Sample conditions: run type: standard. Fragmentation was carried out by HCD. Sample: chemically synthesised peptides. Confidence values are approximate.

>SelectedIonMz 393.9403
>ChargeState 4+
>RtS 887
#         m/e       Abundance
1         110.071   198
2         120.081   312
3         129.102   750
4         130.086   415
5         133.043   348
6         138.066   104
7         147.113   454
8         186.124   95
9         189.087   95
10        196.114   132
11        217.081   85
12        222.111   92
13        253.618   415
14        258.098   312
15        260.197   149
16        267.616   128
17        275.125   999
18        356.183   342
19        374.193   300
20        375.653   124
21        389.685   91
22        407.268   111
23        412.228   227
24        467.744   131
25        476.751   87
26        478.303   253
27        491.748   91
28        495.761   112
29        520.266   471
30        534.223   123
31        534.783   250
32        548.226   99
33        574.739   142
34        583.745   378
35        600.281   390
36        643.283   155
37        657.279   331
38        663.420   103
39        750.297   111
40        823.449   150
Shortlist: {"HHVC(cam)SEC(cam)GKAFIK": "very strong, 99%"}
Calculated mass: 1571.7337 Da
Mass error: -1.0 ppm
Matched intensity: 84%
Bonds covered: 10 of 12
Measured neutral mass: 1571.732 Da
Order not fixed by the main ion series: G8-K9
Interpreted peaks: y1 = 147.113 | y2 = 260.197 | y3 = 407.268 | y4 = 478.303 | y6 = 663.420 | y7 = 823.449 | y7²⁺ = 412.228 | y8²⁺ = 476.751 | y9²⁺ = 520.266 | y10²⁺ = 600.281 | b2 = 275.125 | b2²⁺ = 138.066 | b3 = 374.193 | b4 = 534.223 | b4²⁺ = 267.616 | b6 = 750.297 | b6²⁺ = 375.653 | b9²⁺ = 548.226 | b10²⁺ = 583.745 | b11²⁺ = 657.279 | y1-H2O = 129.102 | y1-NH3 = 130.086 | y8-H2O²⁺ = 467.744 | b3-H2O = 356.183 | b10-H2O²⁺ = 574.739 | precursor-NH3⁴⁺ = 389.685 | internal GK = 186.124 | internal SE-CO = 189.087 | internal SE = 217.081 | H immonium = 110.071 | F immonium = 120.081 | C(cam) immonium = 133.043